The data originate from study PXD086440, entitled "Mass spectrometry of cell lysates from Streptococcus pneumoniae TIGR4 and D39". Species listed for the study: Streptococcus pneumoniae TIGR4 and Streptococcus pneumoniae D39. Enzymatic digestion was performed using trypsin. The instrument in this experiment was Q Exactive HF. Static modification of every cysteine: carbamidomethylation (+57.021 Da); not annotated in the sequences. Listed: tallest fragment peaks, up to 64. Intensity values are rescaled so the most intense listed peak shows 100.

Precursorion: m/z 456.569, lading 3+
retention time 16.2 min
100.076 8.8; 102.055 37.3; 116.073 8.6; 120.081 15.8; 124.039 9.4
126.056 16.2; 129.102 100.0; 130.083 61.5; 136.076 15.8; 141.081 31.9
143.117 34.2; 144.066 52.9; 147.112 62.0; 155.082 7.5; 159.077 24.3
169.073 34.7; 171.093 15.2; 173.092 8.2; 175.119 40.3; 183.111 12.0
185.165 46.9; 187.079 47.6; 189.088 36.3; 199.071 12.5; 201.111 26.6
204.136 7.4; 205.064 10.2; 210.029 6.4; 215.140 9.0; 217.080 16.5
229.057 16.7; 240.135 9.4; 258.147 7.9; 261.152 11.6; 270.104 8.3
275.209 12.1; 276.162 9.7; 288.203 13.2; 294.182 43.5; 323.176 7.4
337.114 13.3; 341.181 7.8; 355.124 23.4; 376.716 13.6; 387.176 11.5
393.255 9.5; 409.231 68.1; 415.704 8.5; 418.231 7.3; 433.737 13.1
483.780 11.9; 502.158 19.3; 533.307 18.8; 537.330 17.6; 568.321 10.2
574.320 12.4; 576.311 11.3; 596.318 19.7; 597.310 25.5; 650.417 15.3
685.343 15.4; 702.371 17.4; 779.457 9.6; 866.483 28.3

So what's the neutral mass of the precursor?
1366.685 Da, i.e. (m/z − 1.00728) × 3.

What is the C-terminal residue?
R (arginine).

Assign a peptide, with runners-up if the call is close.
DTGEVSELKPHR
Confidence: near certain

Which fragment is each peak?
imm E at 102.06, y1 at 175.12, a2 at 189.09, b2-H2O at 199.07, b2 at 217.08, y3 at 409.23, y4 at 537.33, y10(2+) at 576.31, y5 at 650.42, y6 at 779.46, y7 at 866.48

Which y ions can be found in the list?
y1, y3, y4, y5, y6, y7 and y10.

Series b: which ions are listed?
b2.